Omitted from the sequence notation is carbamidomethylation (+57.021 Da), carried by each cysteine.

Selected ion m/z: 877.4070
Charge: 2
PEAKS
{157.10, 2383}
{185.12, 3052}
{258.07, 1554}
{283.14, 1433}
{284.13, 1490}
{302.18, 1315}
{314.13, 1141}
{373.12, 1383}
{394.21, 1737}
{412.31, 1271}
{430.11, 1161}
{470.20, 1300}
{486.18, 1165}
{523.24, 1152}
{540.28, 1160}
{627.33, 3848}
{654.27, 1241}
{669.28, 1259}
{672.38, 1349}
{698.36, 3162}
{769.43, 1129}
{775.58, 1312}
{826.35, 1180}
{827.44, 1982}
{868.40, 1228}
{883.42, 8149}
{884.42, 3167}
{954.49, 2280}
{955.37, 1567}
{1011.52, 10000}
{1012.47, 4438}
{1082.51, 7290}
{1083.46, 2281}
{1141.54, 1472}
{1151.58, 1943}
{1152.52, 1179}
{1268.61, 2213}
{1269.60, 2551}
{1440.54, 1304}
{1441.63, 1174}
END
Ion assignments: y2 +QK(+8) 283.14, y3 +E 412.31, y4 +Q 540.28, y5 +S 627.33, y6 +A 698.36, y7 +A 769.43, y8 +G 826.35, y9 +G 883.42, y10 +A 954.49, y11 +G 1011.52, y12 +A 1082.51, y14 +GE 1268.61, y16 +GD 1440.54, b2 +LA 185.12, b3 +E 314.13, b5 +GD 486.18, b7 +GE 672.38, y3-H2O 394.21, y4-NH3 523.24, b7-H2O 654.27, a2 157.10, prec-H2O^2+ 868.40, y9 iso1 884.42, y10 iso1 955.37, y11 iso1 1012.47, y12 iso1 1083.46, y16 iso1 1441.63
Candidates:
  LAEGDGEAGAGGAASQEQK(+8)	confident
Modifications: a heavy SILAC label on K19
Elemental formula: C63[13C]6H112N20[15N]2O31
Monoisotopic mass: 1752.8006 Da
Intensity explained: 78%
Cleavages seen: 14 of 18
Order not fixed by the main ion series: L1-A2, G4-D5, G6-E7, Q18-K19

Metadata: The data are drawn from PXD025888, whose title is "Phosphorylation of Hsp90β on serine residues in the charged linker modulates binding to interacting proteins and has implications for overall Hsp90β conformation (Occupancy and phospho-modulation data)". The sample was sourced from Homo sapiens. The mass spectrometer was Orbitrap Fusion. Fragment m/z values are accurate only to about 0.5.